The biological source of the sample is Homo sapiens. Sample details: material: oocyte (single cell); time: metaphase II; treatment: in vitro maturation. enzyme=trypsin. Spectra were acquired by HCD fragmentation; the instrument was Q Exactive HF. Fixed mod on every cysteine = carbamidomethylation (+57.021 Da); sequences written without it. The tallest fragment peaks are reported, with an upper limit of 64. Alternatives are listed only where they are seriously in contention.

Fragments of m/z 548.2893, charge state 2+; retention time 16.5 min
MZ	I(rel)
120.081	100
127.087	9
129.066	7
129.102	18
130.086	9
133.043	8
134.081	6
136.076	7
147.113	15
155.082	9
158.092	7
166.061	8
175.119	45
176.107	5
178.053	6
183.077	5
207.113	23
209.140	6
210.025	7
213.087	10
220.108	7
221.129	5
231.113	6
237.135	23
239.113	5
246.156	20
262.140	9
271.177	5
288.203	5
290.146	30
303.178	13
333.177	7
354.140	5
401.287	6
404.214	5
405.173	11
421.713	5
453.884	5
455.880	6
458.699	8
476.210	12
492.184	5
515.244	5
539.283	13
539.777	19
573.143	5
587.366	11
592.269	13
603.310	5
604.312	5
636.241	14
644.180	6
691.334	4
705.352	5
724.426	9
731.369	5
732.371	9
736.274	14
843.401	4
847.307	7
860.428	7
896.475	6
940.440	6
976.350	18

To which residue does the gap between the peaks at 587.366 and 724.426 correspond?
The spacing of 137.060 matches histidine (H), whose residue mass is 137.059.

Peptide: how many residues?
Residues: 9.

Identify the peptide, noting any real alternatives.
#1 QAGDHWLIR, 99%

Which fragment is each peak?
y1+ = 175.119, precursor-NH3++ = 539.777, precursor-H2O++ = 539.283, y4+ = 587.366, y5+ = 724.426, y1-NH3+ = 158.092, y3+ = 401.287, y7+ = 896.475, b5-NH3+ = 492.184, b4-H2O+ = 354.140, y2-NH3+ = 271.177, b3-H2O+ = 239.113, y2+ = 288.203, b2-NH3+ = 183.077

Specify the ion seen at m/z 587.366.
The identity of the m/z 587.366 peak is y4+: the last 4 residues (WLIR), charge 1+.